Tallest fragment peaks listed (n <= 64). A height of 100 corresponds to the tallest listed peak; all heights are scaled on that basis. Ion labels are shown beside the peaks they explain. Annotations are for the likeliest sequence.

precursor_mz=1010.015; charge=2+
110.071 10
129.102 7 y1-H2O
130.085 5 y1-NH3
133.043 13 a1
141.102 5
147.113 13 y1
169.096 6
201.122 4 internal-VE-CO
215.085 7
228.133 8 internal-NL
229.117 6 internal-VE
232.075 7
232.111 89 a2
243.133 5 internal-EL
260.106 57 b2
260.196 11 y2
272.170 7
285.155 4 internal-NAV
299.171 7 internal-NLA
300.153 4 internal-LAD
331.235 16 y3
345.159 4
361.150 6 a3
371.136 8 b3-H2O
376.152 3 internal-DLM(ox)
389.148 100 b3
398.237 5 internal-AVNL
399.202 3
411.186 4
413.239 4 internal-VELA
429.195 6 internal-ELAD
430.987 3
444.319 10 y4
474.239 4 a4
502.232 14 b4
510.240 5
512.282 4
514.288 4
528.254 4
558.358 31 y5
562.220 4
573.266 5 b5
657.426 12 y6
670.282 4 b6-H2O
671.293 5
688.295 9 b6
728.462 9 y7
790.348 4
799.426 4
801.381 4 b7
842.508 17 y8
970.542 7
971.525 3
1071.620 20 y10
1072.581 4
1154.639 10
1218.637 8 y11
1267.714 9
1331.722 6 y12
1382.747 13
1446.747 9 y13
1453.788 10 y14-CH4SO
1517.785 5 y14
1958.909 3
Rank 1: C(cam)VELADLM(ox)TQNAVNLAIK - very high
PTMs: carbamidomethylation on C1 and oxidation on M8
Elemental formula: C85H147N23O29S2
Bond coverage: 15 of 17
Precursor neutral mass: 2018.015 Da
Order taken from the database: C1-V2, T9-Q10

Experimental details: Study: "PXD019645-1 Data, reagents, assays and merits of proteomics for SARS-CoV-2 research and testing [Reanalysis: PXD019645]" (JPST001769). Proteins were cut into peptides with trypsin. The measurements were made on Orbitrap Fusion Lumos.